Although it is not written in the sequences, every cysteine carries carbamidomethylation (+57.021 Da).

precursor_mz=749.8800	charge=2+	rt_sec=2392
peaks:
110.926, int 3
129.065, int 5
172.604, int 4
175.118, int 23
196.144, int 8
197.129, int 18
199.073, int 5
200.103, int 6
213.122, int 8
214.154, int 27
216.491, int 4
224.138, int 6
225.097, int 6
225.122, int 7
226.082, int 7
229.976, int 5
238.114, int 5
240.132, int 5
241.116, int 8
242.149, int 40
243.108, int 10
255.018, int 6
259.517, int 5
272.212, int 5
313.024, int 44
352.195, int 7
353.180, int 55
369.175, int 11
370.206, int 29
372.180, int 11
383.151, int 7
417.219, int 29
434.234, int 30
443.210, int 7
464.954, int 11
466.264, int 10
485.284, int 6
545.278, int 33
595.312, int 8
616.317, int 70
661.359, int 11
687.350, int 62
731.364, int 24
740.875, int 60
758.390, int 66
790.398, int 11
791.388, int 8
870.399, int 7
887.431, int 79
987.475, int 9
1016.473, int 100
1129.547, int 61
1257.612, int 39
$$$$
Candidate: QLQLEEAAAQNQR (prob. 0.99)
Elemental formula: C61H103N21O23
Calculated mass: 1497.7536 Da
Precursor error: -5.4 ppm
Bond coverage: 10 of 12
Protein: RUN domain-containing protein 3A (RUNDC3A, Q59EK9)
Organism: Homo sapiens
Peak annotations: y1+ 175.118 | y3+ 417.219 | y4+ 545.278 | y5+ 616.317 | y6+ 687.350 | y7+ 758.390 | y8+ 887.431 | y9+ 1016.473 | y10+ 1129.547 | y11+ 1257.612 | b2+ 242.149 | b3+ 370.206 | y8-NH3+ 870.399 | b2-H2O+ 224.138 | b2-NH3+ 225.122 | b3-H2O+ 352.195 | b3-NH3+ 353.180 | b4-NH3+ 466.264 | b5-NH3+ 595.312 | a2+ 214.154 | prec-H2O++ 740.875 | int. AQ 200.103 | int. QN 243.108 | int. LEEA 443.210

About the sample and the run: Sampled organism(s): Homo sapiens. MS2 fragmentation method: HCD.